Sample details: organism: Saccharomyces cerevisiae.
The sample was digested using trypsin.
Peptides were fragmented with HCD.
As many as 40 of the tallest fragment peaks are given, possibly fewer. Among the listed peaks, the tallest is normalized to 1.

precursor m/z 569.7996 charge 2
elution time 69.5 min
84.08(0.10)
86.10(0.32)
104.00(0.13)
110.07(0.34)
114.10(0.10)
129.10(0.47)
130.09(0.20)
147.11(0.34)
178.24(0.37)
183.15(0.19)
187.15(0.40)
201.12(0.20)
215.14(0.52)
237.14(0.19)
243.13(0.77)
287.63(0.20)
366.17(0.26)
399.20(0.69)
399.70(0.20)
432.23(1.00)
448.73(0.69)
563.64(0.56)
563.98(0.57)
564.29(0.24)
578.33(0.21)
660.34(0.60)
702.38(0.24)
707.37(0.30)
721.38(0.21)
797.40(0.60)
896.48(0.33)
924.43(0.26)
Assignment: LEVHVEPGMK
P(correct): 99%
Competing matches: nothing close
Modifications: none; Theoretical neutral mass: 1137.5852 Da; Error: -0.5 ppm; Matched intensity: 62%; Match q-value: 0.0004; Peptide ends: one end was not made by the enzyme; Residues the ladder does not order: L1-E2, P7-M9
Peak annotations:
84.08(0.10) = K-NH3 immonium
86.10(0.32) = L/I immonium
104.00(0.13) = n/a
110.07(0.34) = H immonium
114.10(0.10) = n/a
129.10(0.47) = y1-H2O
130.09(0.20) = y1-NH3
147.11(0.34) = y1
178.24(0.37) = n/a
183.15(0.19) = n/a
187.15(0.40) = n/a
201.12(0.20) = n/a
215.14(0.52) = a2
237.14(0.19) = internal-VH
243.13(0.77) = b2
287.63(0.20) = n/a
366.17(0.26) = n/a
399.20(0.69) = y7++
399.70(0.20) = n/a
432.23(1.00) = y4
448.73(0.69) = y8++
563.64(0.56) = n/a
563.98(0.57) = n/a
564.29(0.24) = n/a
578.33(0.21) = b5
660.34(0.60) = y6
702.38(0.24) = n/a
707.37(0.30) = b6
721.38(0.21) = n/a
797.40(0.60) = y7
896.48(0.33) = n/a
924.43(0.26) = n/a